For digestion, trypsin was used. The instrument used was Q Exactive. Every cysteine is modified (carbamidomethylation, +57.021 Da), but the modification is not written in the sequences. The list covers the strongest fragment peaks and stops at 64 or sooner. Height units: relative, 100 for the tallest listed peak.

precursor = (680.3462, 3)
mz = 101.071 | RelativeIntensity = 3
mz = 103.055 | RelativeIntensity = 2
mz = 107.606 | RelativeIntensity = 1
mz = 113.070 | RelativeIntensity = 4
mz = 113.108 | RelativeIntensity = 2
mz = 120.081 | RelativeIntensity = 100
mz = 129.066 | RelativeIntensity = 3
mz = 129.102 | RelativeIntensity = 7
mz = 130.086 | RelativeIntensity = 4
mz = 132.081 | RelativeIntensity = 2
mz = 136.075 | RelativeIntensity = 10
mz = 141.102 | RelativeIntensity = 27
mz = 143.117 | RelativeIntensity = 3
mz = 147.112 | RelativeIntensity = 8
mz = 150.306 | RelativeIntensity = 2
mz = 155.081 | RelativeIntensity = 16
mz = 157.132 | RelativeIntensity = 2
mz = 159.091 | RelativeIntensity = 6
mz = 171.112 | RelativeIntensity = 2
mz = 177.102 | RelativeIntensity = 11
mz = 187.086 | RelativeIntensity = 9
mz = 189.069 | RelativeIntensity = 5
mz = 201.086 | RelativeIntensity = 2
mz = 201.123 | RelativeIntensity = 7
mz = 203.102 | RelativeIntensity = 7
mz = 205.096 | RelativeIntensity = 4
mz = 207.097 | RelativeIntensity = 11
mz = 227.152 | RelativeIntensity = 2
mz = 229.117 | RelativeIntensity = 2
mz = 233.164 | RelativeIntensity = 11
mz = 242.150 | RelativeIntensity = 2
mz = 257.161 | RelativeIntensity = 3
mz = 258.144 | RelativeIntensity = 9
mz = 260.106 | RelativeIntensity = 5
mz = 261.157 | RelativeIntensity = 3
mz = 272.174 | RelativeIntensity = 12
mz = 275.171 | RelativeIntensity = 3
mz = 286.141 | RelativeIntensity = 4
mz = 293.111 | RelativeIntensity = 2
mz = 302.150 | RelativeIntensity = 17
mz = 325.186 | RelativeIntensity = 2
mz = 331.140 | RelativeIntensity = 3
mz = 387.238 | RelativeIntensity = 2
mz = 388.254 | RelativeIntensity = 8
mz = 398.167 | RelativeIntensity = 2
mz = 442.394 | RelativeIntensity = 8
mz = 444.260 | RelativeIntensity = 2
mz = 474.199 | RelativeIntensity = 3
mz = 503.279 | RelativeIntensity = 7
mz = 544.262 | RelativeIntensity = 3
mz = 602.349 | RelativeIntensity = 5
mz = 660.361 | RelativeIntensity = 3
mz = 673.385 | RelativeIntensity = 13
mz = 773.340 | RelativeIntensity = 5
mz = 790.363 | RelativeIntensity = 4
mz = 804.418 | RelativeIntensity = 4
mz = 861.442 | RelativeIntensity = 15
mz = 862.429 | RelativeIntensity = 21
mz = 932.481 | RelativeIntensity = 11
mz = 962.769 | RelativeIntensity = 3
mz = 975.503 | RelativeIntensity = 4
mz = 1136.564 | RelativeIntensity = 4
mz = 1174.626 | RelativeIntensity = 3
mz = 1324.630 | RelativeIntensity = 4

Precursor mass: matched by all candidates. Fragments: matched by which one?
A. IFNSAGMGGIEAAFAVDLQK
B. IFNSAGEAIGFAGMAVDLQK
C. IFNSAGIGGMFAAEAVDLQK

Option B.

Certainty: 0.99
Labelled peaks:
- immonium Q, 101.071
- immonium F, 120.081
- internal AG, 129.066
- y1-H2O, 129.102
- y1-NH3, 130.086
- internal IG-CO, 143.117
- y1, 147.112
- internal IG, 171.112
- internal GF-CO, 177.102
- internal GM, 189.069
- internal EA, 201.086
- internal DL-CO, 201.123
- internal GF, 205.096
- internal DL, 229.117
- a2, 233.164
- internal LQ, 242.150
- y2-H2O, 257.161
- y2-NH3, 258.144
- internal AGM, 260.106
- b2, 261.157
- y2, 275.171
- internal MAV, 302.150
- internal AGMA, 331.140
- y3, 388.254
- y4, 503.279
- y5, 602.349
- y6, 673.385
- b8-NH3, 773.340
- b8, 790.363
- y7, 804.418
- y8, 861.442
- y9, 932.481
- y11, 1136.564